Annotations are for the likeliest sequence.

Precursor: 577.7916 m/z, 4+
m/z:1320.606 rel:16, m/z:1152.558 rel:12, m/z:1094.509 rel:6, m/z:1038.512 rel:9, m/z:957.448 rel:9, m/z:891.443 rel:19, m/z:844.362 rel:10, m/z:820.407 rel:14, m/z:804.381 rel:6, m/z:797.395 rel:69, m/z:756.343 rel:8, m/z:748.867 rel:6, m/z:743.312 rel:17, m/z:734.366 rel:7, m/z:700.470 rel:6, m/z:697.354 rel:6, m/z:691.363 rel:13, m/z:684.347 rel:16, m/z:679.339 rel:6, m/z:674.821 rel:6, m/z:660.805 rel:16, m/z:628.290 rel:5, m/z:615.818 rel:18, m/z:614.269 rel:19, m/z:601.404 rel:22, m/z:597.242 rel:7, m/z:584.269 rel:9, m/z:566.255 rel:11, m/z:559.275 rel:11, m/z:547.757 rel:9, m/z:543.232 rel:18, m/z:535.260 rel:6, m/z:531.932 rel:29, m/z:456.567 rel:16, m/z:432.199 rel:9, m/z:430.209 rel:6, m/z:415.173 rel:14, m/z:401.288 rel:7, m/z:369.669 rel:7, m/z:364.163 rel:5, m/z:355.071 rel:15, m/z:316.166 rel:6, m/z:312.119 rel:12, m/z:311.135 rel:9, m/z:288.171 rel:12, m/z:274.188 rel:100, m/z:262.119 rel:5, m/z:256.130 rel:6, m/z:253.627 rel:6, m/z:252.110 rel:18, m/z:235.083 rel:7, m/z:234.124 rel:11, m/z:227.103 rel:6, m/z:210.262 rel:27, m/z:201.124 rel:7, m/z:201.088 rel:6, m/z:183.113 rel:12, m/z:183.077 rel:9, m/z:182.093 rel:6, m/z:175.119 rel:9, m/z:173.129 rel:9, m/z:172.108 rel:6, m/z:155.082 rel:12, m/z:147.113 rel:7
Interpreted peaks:
- 175.119: y1 +R
- 274.188: y2 +V
- 559.275: y9++
- 615.818: y10++ +L
- 684.347: y11++ +H
- 456.567: y11+++
- 748.867: y12++ +E
- 797.395: y13++ +P
- 531.932: y13+++
- 182.093: b2-H2O
- 183.077: b2-NH3
- 311.135: b3-H2O
- 312.119: b3-NH3
- 584.269: b6-H2O
- 697.354: b7-H2O
- 172.108: a2
- 364.163: int PEH
Suggested sequence: QAEVSSIPEHLTN[Deamidated]C[Carbamidomethyl]VRPDVR
Confidence: 0.80
Observed mass: 2307.137 Da

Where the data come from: The biological source of the sample is Mus musculus. Conditions of this sample: material: cerebrospinal fluid. Proteins were cut into peptides with trypsin. MS/MS on Q Exactive HF, fragmentation by HCD.